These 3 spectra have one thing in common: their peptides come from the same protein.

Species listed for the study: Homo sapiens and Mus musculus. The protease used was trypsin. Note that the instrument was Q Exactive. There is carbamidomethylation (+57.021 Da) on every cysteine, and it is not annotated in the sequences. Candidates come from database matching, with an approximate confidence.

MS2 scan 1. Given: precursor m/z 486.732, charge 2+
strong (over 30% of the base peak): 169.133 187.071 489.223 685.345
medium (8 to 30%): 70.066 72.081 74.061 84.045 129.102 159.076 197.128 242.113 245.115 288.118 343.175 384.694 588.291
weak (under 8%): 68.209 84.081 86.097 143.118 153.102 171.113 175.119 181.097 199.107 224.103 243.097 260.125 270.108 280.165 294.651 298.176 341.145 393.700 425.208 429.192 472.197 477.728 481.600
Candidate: DATPVPCGR, 99%
Assignments: 70.066 = Imm-P, 72.081 = Imm-V, 74.061 = Imm-T, 159.076 = a2+, 169.133 = PV-CO internal, 171.113 = TP-CO internal, 175.119 = y1+, 181.097 = TP-H2O internal, 187.071 = b2+, 197.128 = PV internal, 199.107 = TP internal, 245.115 = y4++, 260.125 = a3+, 270.108 = b3-H2O+, 280.165 = TPV-H2O internal, 288.118 = b3+, 294.651 = y5++, 298.176 = TPV internal, 343.175 = y6++, 384.694 = y7-H2O++, 393.700 = y7++, 472.197 = y4-NH3+, 477.728 = p-H2O++, 489.223 = y4+, 588.291 = y5+, 685.345 = y6+

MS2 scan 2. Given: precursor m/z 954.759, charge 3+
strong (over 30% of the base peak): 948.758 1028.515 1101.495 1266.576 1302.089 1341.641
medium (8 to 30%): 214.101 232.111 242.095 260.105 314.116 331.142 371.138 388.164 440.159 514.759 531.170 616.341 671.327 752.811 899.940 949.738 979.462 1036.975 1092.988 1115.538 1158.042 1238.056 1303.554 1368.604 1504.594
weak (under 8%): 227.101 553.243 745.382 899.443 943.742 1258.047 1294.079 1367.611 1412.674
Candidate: QMAGCLEDCTRQAPESPWEEQLAR, 99%
Assignments: 227.101 = PE internal, 232.111 = a2+, 242.095 = b2-H2O+, 260.105 = b2+, 314.116 = b3-NH3+, 331.142 = b3+, 371.138 = b4-NH3+, 388.164 = b4+, 514.759 = y8++, 531.170 = b5-NH3+, 616.341 = y5+, 671.327 = y11++, 745.382 = y6+, 752.811 = b13-NH3++, 899.443 = y15++, 899.940 = y15++ M+1, 948.758 = p-H2O+++, 979.462 = y16++, 1028.515 = y8+, 1036.975 = y17++, 1092.988 = y18-NH3++, 1101.495 = y18++, 1115.538 = y9+, 1158.042 = y19++, 1238.056 = y20++, 1258.047 = y21-NH3++, 1266.576 = y21++, 1302.089 = y22++, 1341.641 = y11+, 1367.611 = y23++, 1412.674 = y12+, 1504.594 = b13-NH3+

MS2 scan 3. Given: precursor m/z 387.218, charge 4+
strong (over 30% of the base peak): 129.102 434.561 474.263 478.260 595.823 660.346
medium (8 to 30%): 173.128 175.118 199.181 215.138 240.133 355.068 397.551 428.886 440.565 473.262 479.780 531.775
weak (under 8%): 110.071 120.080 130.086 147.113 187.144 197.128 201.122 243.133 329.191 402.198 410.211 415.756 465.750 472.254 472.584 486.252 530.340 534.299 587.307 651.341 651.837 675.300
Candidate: ILEKDKRTQQMR, 99%
Assignments: 175.118 = y1+, 199.181 = a2+, 215.138 = LE-CO internal, 243.133 = LE internal, 397.551 = y9+++, 410.211 = y6++, 440.565 = y10+++, 465.750 = y7-NH3++, 474.263 = y7++, 478.260 = y11+++, 486.252 = LEKD internal, 531.775 = y8++, 587.307 = y9-NH3++, 595.823 = y9++, 651.341 = y10-H2O++, 651.837 = y10-NH3++, 660.346 = y10++

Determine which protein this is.
DNA-directed RNA polymerase, mitochondrial (POLRMT, O00411, Homo sapiens).

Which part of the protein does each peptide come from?
DATPVPCGR (113-121), ILEKDKRTQQMR (125-136), QMAGCLEDCTRQAPESPWEEQLAR (170-193).

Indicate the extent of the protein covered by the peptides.
Covered residues: 45/1230 (4%).